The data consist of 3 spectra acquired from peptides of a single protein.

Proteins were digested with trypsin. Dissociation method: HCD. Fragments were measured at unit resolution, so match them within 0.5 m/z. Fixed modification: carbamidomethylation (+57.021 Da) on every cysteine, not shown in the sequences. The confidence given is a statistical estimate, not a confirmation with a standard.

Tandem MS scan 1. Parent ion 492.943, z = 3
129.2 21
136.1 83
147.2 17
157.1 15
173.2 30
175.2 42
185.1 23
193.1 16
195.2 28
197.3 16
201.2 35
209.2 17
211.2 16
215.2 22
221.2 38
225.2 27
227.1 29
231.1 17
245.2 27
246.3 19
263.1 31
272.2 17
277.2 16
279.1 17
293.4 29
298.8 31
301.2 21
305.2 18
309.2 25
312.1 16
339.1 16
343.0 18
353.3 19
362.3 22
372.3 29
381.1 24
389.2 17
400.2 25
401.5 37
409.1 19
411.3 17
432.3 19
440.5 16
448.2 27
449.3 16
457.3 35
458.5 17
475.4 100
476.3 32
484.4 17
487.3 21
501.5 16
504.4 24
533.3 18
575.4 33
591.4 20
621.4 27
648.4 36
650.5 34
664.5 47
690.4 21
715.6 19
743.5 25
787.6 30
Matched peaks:
136.1 → immonium Y
175.2 → y1+
401.5 → y3+
457.3 → b8++
372.3 → b3+ or b6++
621.4 → y5+
743.5 → b6+
487.3 → parent-H2O+++
432.3 → y7++
484.4 → b4-NH3+
501.5 → b4+
Best hit: SRQELELGYIIR, 0.98

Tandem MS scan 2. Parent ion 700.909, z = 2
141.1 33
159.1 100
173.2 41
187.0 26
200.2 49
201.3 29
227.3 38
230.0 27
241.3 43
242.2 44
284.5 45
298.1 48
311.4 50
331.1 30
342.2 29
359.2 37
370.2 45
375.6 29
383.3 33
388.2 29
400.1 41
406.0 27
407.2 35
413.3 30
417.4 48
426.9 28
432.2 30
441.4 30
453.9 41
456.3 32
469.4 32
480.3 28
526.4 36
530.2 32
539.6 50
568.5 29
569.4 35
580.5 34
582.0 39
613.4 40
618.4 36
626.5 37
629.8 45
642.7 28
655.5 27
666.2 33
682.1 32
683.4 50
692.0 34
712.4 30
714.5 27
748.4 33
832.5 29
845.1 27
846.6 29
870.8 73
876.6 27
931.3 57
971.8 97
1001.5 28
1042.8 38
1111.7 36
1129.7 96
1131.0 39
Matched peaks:
159.1 → b2+
971.8 → y9+
1129.7 → y11+
870.8 → y8+
417.4 → y4+
1042.8 → y10+
359.2 → b4+
692.0 → parent-H2O++
141.1 → b2-H2O+
Best hit: SALSATLQIVAAQK, 0.98

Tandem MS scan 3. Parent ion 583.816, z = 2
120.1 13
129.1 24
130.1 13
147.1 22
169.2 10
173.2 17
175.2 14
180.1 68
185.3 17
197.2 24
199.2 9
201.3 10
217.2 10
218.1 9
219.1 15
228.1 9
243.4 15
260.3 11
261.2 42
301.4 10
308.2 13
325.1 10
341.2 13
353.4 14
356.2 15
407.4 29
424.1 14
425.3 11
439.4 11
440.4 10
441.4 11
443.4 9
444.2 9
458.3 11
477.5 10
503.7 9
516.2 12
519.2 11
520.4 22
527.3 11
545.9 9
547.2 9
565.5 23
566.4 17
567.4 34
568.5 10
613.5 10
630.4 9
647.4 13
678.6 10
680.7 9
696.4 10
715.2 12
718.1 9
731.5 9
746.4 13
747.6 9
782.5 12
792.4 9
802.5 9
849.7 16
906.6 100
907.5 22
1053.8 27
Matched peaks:
906.6 → y8+
261.2 → b2+
407.4 → y3+
1053.8 → y9+
520.4 → y4+
147.1 → y1+
849.7 → y7+
120.1 → immonium F
647.4 → b6+
260.3 → y2+
527.3 → y9++
630.4 → b6-NH3+
Best hit: LM(ox)GSNQIFLK, 0.99

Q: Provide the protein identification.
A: RiboL-PSP-HEPN domain-containing protein (DR_0219, Q9RXT7).

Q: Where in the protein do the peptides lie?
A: LMGSNQIFLK (69-78), SRQELELGYIIR (113-124), SALSATLQIVAAQK (419-432).

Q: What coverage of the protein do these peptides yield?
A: 36 of 444 residues (8%).